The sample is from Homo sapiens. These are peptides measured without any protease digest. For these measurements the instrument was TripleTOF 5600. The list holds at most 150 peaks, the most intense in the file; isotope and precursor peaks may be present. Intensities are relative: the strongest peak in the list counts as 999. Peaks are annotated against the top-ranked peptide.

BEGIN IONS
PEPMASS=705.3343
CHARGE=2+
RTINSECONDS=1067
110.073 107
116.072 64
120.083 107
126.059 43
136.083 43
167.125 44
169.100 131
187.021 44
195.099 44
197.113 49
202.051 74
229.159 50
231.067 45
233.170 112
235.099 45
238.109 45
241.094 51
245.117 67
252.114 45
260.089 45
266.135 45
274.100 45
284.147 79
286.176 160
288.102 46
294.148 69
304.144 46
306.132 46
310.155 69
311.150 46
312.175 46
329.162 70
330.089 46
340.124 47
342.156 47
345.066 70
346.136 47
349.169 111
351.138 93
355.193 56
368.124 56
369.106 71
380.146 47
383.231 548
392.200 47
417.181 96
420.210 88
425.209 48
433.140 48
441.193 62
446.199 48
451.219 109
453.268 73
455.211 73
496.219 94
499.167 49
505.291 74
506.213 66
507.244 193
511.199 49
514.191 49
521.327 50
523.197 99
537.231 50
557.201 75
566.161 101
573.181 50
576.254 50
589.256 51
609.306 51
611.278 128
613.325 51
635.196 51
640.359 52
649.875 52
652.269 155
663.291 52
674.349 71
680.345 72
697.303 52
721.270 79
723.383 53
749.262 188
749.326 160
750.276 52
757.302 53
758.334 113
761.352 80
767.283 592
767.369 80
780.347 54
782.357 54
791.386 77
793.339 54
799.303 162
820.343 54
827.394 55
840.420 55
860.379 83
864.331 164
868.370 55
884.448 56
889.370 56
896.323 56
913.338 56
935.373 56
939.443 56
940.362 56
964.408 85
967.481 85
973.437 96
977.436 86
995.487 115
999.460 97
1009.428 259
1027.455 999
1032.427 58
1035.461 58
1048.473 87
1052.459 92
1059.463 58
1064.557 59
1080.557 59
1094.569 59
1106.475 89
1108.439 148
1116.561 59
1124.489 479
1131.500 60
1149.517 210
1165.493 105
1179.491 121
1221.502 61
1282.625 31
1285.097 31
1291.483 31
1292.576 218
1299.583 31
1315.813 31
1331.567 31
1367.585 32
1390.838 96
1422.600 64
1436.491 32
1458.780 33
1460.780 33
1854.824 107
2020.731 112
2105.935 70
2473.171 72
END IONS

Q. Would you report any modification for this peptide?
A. No, there is none to report.

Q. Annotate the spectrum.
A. 110.07 [imm(H)], 120.08 [imm(F)], 233.17 [a(2)], 286.18 [y(3)], 349.17 [int(PNH)], 383.23 [y(4)], 392.20 [b(7)(2+)], 609.31 [b(5)], 611.28 [b(11)(2+)], 680.35 [b(6)], 1009.43 [b(9)-H2O], 1027.46 [b(9)], 1035.46 [y(10)-NH3], 1052.46 [y(10)], 1106.48 [b(10)-H2O], 1124.49 [b(10)], 1131.50 [y(11)-H2O], 1149.52 [y(11)], 1221.50 [b(11)], 1292.58 [b(12)]

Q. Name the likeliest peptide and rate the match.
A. IFPNHACEDPPAV
Certainty: 99%

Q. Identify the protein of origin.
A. Low-density lipoprotein receptor-related protein 10 (LRP10, Q7Z4F1), residues 22 to 34.

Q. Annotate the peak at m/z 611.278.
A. Ion b(11)(2+) is the peak at m/z 611.278: the first 11 residues (IFPNHACEDPP), charge 2+.

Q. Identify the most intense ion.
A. The peak at m/z 1027.455 is b(9): the first 9 residues (IFPNHACED), charge 1+.